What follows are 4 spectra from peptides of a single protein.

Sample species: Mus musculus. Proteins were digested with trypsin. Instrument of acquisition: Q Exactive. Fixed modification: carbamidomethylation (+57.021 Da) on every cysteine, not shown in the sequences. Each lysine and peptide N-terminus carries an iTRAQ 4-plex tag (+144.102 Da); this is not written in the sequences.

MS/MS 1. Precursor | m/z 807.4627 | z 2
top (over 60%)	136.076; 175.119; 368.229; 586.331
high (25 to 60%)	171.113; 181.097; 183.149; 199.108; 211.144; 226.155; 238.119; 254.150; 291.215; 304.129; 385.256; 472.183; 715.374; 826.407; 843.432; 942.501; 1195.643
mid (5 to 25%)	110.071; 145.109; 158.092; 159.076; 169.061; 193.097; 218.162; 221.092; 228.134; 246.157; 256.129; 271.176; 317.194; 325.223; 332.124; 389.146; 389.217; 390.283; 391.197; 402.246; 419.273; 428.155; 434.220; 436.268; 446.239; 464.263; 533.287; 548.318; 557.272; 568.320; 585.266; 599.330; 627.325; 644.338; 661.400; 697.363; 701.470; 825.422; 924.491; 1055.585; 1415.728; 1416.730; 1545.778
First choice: ATFYLNVLEQK (probable, 95%)
Peak labels:
136.076  immonium Y
291.215  y1
1195.643  b9
145.109  whole tag
464.263  b3
627.325  b4
317.194  b2
436.268  a3
661.400  y4
402.246  y2-NH3
599.330  a4
419.273  y2
548.318  y3

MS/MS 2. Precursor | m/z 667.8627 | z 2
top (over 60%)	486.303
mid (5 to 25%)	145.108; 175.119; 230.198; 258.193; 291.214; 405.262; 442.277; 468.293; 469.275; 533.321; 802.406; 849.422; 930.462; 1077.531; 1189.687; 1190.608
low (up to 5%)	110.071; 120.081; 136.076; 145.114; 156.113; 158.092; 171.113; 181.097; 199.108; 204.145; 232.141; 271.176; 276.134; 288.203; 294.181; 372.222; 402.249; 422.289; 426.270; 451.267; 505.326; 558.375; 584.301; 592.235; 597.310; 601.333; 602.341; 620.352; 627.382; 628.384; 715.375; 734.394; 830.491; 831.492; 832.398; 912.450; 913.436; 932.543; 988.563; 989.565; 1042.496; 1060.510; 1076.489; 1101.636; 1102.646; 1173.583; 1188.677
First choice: LFQSNDPTLR (confident, 99%)
Peak labels:
486.303  y4
175.119  y1
145.108  whole tag
1077.531  y9
849.422  b6
258.193  b1
469.275  y4-NH3
533.321  b3
802.406  y7
230.198  a1
468.293  y4-H2O
930.462  y8
405.262  b2
271.176  y2-NH3
120.081  immonium F
505.326  a3
158.092  y1-NH3
734.394  b5
832.398  b6-NH3
199.108  PT internal
913.436  y8-NH3
288.203  y2
181.097  PT-H2O internal
715.375  y6
276.134  FQ internal
620.352  b4
171.113  PT-CO internal
372.222  y3-NH3
912.450  y8-H2O
1060.510  y9-NH3
602.341  b4-H2O
601.333  y5
584.301  y5-NH3

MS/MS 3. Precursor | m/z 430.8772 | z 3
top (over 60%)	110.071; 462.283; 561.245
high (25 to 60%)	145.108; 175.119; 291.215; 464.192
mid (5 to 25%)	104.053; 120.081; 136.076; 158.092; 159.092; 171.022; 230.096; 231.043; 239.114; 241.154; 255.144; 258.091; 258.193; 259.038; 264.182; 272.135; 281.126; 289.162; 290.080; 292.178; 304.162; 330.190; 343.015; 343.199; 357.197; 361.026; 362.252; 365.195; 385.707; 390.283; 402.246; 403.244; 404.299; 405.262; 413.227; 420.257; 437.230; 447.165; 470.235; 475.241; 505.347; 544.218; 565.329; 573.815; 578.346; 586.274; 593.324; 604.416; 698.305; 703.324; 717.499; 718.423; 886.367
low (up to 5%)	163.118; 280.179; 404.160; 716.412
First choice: FLGMHPCER (confident, 99%)
Peak labels:
110.071  immonium H
462.283  b3
561.245  y4
175.119  y1
464.192  y3
145.108  whole tag
292.178  b1
565.329  a4
281.126  y4(2+)
120.081  immonium F
258.091  PC internal
544.218  y4-NH3
158.092  y1-NH3
593.324  b4
447.165  y3-NH3
304.162  y2
230.096  PC-CO internal
290.080  CE internal
104.053  immonium M
886.367  y7
405.262  b2
264.182  a1
698.305  y5

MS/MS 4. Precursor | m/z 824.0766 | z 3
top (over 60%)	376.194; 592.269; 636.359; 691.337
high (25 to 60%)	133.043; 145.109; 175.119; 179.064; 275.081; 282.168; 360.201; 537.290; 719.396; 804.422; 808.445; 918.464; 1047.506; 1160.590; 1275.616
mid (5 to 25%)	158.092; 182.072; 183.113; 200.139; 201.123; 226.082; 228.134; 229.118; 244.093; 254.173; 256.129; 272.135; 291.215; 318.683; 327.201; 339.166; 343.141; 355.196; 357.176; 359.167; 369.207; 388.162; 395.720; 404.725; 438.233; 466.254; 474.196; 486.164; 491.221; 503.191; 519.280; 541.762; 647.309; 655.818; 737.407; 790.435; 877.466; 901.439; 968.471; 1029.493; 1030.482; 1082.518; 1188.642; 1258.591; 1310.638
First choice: HPSAVTACNLDLENLVTDSNR (confident, 99%)
Peak labels:
376.194  y3
691.337  y6
592.269  y5
636.359  b5
282.168  b1
918.464  y8
360.201  b6-H2O(2+)
537.290  b4
175.119  y1
719.396  b6-H2O
1047.506  y9
1275.616  y11
133.043  immonium C(cam)
804.422  y7
1160.590  y10
145.109  whole tag
275.081  CN internal
808.445  b7
228.134  NL internal
790.435  b7-H2O
491.221  y4
1082.518  b9
655.818  b11(2+)
395.720  b7-H2O(2+)
201.123  VT internal
737.407  b6
200.139  NL-CO internal
519.280  b4-H2O
369.207  b6(2+)
359.167  y3-NH3
357.176  LEN internal
327.201  NLV internal
256.129  PSA internal
1030.482  y9-NH3
901.439  y8-NH3
503.191  CNLD internal
968.471  b8
318.683  b5(2+)
466.254  b3
1029.493  y9-H2O
226.082  EN-H2O internal
229.118  LD internal
355.196  PSAV internal
404.725  b7(2+)
474.196  y4-NH3
272.135  y2-NH3
541.762  b9(2+)
183.113  VT-H2O internal
254.173  a1
1258.591  y11-NH3
244.093  EN internal
339.166  LEN-H2O internal
158.092  y1-NH3
1310.638  b11
647.309  b11-NH3(2+)
388.162  CNL internal

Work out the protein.
Coatomer subunit gamma-1 (Copg1, Q9QZE5).

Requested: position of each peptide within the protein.
LFQSNDPTLR (76-85), HPSAVTACNLDLENLVTDSNR (318-338), ATFYLNVLEQK (528-538), FLGMHPCER (807-815).

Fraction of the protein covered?
Sequence coverage: 51/874 residues, 6%.